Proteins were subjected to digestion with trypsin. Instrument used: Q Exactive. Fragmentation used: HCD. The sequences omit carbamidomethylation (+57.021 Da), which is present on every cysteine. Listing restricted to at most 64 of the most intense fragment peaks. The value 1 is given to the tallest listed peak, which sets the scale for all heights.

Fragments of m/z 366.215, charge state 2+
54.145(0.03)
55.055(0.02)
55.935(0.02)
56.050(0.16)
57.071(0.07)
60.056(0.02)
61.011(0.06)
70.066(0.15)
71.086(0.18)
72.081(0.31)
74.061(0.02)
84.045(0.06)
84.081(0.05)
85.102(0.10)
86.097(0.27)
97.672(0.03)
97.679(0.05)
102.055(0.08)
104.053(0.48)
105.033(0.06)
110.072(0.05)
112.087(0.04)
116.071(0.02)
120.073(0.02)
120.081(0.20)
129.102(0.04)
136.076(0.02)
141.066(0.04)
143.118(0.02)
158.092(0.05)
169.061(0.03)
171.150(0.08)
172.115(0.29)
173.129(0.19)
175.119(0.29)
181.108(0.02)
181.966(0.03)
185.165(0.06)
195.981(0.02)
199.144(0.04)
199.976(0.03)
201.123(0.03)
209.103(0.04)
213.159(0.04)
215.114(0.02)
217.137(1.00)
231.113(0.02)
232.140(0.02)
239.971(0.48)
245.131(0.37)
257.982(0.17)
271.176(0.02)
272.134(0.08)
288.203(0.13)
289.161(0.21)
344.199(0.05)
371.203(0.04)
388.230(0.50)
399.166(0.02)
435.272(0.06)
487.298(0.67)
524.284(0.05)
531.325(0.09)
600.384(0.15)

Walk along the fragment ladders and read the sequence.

The precursor at m/z 366.215, charge 2+, has a neutral mass of 730.415 Da.

Here is the y series, read from the C-terminus and starting from water plus a proton (19.018):
y1 175.119: +156.101 = R
y2 232.140: +57.021 = G
y3 289.161: +57.021 = G
y4 388.230: +99.069 = V
y5 487.298: +99.068 = V
y6 600.384: +113.086 = L/I
Last y ion to MH+: 131.04 = M

b-ion series, N-terminus onward, starting at 1.007 (a proton):
b2 245.131: +244.124 = tentatively F + P, or L/I + M, order unknown
b3 344.199: +99.068 = V

The sequence assigned to this spectrum is MLVVGGR, and its computed mass is 730.416 Da. The steps do not tell L from I, so the letters chosen there are not shown by the ladders.

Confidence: very strong
Explained peaks:
* 175.119 = y1+
* 232.140 = y2+
* 289.161 = y3+
* 388.230 = y4+
* 487.298 = y5+
* 600.384 = y6+
* 245.131 = b2+
* 344.199 = b3+
* 158.092 = y1-NH3+
* 215.114 = y2-NH3+
* 272.134 = y3-NH3+
* 371.203 = y4-NH3+
* 217.137 = a2+
* 171.150 = internal VV-CO
* 185.165 = internal LV-CO
* 199.144 = internal VV
* 213.159 = internal LV
* 72.081 = Imm-V
* 86.097 = Imm-L/I
* 104.053 = Imm-M
* 112.087 = Imm-R-NH3